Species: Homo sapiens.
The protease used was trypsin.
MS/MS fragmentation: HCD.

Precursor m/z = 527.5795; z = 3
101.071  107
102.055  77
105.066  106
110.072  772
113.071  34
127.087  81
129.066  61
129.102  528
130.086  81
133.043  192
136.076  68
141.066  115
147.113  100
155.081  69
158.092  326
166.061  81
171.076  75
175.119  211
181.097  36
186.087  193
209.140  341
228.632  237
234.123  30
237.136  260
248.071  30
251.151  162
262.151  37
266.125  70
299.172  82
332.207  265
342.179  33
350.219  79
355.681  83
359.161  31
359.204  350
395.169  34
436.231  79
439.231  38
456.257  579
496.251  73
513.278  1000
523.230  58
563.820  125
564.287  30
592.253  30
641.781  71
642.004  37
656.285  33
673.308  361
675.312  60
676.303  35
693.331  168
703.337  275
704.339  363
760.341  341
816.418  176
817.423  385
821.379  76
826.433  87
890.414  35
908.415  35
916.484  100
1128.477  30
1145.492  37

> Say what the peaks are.
175.119 (y1 +R); 262.151 (y2 +S); 359.204 (y3 +P); 456.257 (y4 +P); 228.632 (y4++); 513.278 (y5 +G); 673.308 (y6 +C(cam)); 760.341 (y7 +S); 1145.492 (y10 +QEQ); 641.781 (y11++ +H); 186.087 (b2 +NA); 299.172 (b3 +I); 436.231 (b4 +H); 564.287 (b5 +Q); 693.331 (b6 +E); 908.415 (b8 +QS); 342.179 (y3-NH3); 439.231 (y4-NH3); 496.251 (y5-NH3); 656.285 (y6-NH3); 1128.477 (y10-NH3); 676.303 (b6-NH3); 890.414 (b8-H2O); 158.092 (a2); 127.087 (int GP-CO); 155.081 (int GP); 248.071 (int SC(cam)); 251.151 (int IH); 266.125 (int HQ); 395.169 (int HQE); 523.230 (int HQEQ); 101.071 (imm. Q); 102.055 (imm. E); 110.072 (imm. H); 133.043 (imm. C(cam))

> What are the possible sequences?
NAIHQEQSC(cam)GPPSR (confidence 0.99)